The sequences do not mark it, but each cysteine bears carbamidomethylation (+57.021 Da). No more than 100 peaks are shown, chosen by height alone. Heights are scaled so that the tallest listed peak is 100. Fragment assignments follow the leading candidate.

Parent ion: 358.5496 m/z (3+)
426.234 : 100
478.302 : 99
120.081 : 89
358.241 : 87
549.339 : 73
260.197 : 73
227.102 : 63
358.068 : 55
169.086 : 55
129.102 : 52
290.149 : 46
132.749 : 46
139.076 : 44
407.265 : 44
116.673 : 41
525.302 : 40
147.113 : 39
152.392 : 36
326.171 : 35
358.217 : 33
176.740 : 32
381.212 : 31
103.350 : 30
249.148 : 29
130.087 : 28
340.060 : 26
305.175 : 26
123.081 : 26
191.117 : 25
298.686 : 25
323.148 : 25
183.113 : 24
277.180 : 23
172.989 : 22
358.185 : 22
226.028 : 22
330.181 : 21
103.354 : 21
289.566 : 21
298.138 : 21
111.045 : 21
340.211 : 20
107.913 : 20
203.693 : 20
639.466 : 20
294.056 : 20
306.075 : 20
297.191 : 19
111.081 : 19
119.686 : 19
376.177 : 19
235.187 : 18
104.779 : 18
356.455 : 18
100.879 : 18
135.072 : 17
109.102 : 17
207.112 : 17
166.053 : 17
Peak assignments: y1 +K = 147.113 | y2 +L = 260.197 | y3 +F = 407.265 | y4 +A = 478.302 | y5 +A = 549.339 | b3 +KAP = 297.191 | b4 +E = 426.234 | b5 +V = 525.302 | y1-H2O = 129.102 | y1-NH3 = 130.087 | b2-NH3 = 183.113 | int(AAF) = 290.149 | int(APE) = 298.138 | int(PEV) = 326.171 | F immonium = 120.081
Plausible peptides: {"KAPEVAAFLK": "very strong, 99%"}
Elemental formula: C51H84N12O13
Calculated monoisotopic mass: 1072.6281 Da
Explained intensity: 39%
Backbone bonds with an ion: 7 of 9
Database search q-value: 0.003
Observed mass: 1072.627 Da
Order not fixed by the main ion series: K1-P3

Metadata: The digestion used trypsin. The measurements were made on Q Exactive HF.